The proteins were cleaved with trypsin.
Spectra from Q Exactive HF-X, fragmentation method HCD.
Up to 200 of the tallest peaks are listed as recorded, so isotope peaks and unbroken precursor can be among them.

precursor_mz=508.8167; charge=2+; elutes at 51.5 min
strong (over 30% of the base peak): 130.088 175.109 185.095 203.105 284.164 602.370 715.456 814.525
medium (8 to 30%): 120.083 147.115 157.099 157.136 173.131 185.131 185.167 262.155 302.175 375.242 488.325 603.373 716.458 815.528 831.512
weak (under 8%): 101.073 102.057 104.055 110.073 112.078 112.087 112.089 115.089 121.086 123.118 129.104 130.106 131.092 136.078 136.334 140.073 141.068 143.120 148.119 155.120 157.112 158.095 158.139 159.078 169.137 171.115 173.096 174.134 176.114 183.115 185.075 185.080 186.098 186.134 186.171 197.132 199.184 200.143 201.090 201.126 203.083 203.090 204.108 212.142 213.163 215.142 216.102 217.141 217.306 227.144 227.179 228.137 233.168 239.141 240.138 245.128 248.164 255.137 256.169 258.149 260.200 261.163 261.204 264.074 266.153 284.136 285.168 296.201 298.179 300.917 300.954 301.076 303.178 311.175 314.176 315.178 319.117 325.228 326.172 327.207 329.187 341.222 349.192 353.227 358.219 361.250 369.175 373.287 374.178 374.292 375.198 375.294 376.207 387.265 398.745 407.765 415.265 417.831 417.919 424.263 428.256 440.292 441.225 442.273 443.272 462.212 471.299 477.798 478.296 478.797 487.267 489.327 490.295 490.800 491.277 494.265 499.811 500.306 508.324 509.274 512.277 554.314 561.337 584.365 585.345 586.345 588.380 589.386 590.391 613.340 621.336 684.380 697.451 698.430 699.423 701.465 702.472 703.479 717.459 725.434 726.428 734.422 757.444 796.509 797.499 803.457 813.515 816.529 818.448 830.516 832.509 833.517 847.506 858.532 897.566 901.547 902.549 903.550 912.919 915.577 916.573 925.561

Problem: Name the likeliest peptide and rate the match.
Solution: TTVINLLSR (99%)

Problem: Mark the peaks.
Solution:
112.09 → imm. R-17
157.11 → y1-18
158.10 → y1-17
173.13 → TV-28 internal
174.13 → TV-28 internal isotope
175.11 → a2
176.11 → a2 isotope
183.12 → TV-18 internal
185.10 → b2-18
185.17 → VI-28 internal
186.10 → b2-18 isotope
186.17 → VI-28 internal isotope
199.18 → LL-28 internal
200.14 → IN-28 internal
201.13 → TV internal
203.11 → b2
204.11 → b2 isotope
213.16 → VI internal
227.18 → LL internal
228.14 → IN internal
245.13 → y2-17
262.16 → y2
284.16 → b3-18
285.17 → b3-18 isotope
302.18 → b3
303.18 → b3 isotope
327.21 → VIN internal
341.22 → INL internal
375.24 → y3
387.27 → a4
407.77 → y7^2
415.27 → b4
428.26 → TVIN internal
440.29 → VINL internal
471.30 → y4-17
488.33 → y4
489.33 → y4 isotope
499.81 → precursor-18^2
500.31 → precursor-17^2
512.28 → b5-17
584.37 → y5-18
585.35 → y5-17
586.35 → y5-17 isotope
602.37 → y5
603.37 → y5 isotope
697.45 → y6-18
698.43 → y6-17
715.46 → y6
716.46 → y6 isotope
717.46 → y6 2nd isotope
796.51 → y7-18
797.50 → y7-17
814.53 → y7
815.53 → y7 isotope
816.53 → y7 2nd isotope
897.57 → y8-18
915.58 → y8
916.57 → y8 isotope

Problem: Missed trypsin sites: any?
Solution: Zero missed sites.

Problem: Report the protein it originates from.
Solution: ABC transporter ATP-binding protein/permease (MX635_13060, A0AAW8RI52, Carnobacterium divergens), residues 391 to 399 (shared; other genes: 2).

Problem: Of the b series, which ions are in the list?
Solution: b2, b3 and b4.

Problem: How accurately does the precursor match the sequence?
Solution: The deviation from the calculated m/z of 508.8086 is +16.0 ppm.